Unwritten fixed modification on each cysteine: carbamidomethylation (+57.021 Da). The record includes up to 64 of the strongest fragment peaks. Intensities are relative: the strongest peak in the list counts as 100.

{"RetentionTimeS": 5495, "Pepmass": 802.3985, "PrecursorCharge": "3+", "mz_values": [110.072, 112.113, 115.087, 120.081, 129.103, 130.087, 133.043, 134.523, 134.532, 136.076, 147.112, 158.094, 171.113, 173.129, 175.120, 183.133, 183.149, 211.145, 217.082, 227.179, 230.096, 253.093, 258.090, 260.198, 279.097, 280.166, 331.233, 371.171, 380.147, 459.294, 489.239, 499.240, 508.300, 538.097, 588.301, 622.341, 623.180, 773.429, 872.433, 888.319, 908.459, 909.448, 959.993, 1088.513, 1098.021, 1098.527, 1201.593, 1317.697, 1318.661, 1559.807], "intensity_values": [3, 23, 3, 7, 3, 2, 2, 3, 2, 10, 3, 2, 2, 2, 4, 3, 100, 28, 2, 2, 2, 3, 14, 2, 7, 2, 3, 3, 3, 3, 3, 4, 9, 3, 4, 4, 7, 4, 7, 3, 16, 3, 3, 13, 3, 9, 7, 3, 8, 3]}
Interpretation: [+26.0157]-AIYDTPCIQAESEKWQQALK
Confidence: 0.35
Could also be: none close
Neutral mass: 2404.174 Da
Matched peaks: 129.103: y1-H2O, 130.087: y1-NH3, 133.043: imm. C(cam), 136.076: imm. Y, 147.112: y1, 183.149: a2, 211.145: b2, 217.082: int DT, 230.096: int PC-CO, 258.090: int PC, 260.198: y2, 279.097: int YD, 331.233: y3, 380.147: int YDT, 459.294: y4, 489.239: b4, 773.429: y6, 908.459: y15++, 1088.513: b9, 1098.021: y18++, 1317.697: y11

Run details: Source species: Homo sapiens. Protein digestion was performed with trypsin. Mass spectrometer: Q Exactive. Fragmentation method: HCD.